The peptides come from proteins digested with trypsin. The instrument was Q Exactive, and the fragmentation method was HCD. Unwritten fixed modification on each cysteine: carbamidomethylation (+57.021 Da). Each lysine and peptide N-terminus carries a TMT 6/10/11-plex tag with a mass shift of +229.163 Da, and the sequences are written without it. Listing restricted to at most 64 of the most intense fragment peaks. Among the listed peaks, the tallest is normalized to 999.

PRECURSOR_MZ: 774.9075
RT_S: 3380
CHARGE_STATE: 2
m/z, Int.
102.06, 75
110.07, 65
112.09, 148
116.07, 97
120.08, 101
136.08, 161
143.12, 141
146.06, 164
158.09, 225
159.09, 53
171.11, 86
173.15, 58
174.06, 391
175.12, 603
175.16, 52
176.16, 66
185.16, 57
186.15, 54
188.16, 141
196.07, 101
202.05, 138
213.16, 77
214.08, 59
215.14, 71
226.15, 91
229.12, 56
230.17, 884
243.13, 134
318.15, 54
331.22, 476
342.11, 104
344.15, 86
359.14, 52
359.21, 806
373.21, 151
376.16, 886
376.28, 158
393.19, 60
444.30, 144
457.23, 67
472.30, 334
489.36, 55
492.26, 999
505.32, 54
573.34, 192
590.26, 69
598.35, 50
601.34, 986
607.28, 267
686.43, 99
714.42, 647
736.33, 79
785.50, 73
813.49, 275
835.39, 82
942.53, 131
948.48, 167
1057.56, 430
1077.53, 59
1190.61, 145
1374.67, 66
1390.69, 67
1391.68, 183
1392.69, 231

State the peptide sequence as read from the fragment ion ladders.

The neutral mass of the precursor (m/z 774.9075, 2+) is 1547.800 Da.

The y-ion series, read from the C-terminus, with a start of 19.018 (water plus a proton):
y1 175.12: +156.10 = R
y ion 393.19: +218.07 = possibly A + M(+15.99), or M + S
y ion 492.26: +99.07 = V
y ion 607.28: +115.02 = D
y ion 736.33: +129.05 = E
y ion 835.39: +99.06 = V
y ion 948.48: +113.09 = L/I
y ion 1077.53: +129.05 = E
y ion 1190.61: +113.08 = L/I
How far from the last y ion to MH+? 358.20 = E with the terminal +229.16

b series (read from the N-terminus; start 1.007, a proton):
b1 359.21: +358.20 = E with the terminal +229.16
b2 472.30: +113.09 = L/I
b3 601.34: +129.04 = E
b4 714.42: +113.08 = L/I
b5 813.49: +99.07 = V
b6 942.53: +129.04 = E
b7 1057.56: +115.03 = D
(MH+ - H2O) less the final b ion: 473.24 = residues left unassigned

Reading, N- to C-terminus: ELELVEDV(218.07 Da)R (unresolved stretches are given as masses). L = Leu or Ile.

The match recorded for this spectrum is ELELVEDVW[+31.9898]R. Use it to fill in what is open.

Gap 218.07 -> W[+31.9898] (218.069)
Peptide mass: 1547.803 Da (calculated).

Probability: 0.90
Annotation:
m/z 102.06: imm E
m/z 112.09: imm R-NH3
m/z 158.09: y1-NH3
m/z 159.09: imm W
m/z 175.12: y1
m/z 185.16: LV-CO internal
m/z 213.16: LV internal
m/z 215.14: LE-CO internal
m/z 229.12: VE internal
m/z 230.17: whole tag
m/z 243.13: LE internal
m/z 318.15: VW[+31.9898] internal
m/z 331.22: a1
m/z 344.15: VED internal
m/z 359.21: b1
m/z 376.16: y2-NH3
m/z 393.19: y2
m/z 444.30: a2
m/z 472.30: b2
m/z 492.26: y3
m/z 573.34: a3
m/z 590.26: y4-NH3
m/z 601.34: b3
m/z 607.28: y4
m/z 686.43: a4
m/z 714.42: b4
m/z 736.33: y5
m/z 785.50: a5
m/z 813.49: b5
m/z 835.39: y6
m/z 942.53: b6
m/z 948.48: y7
m/z 1057.56: b7
m/z 1077.53: y8
m/z 1190.61: y9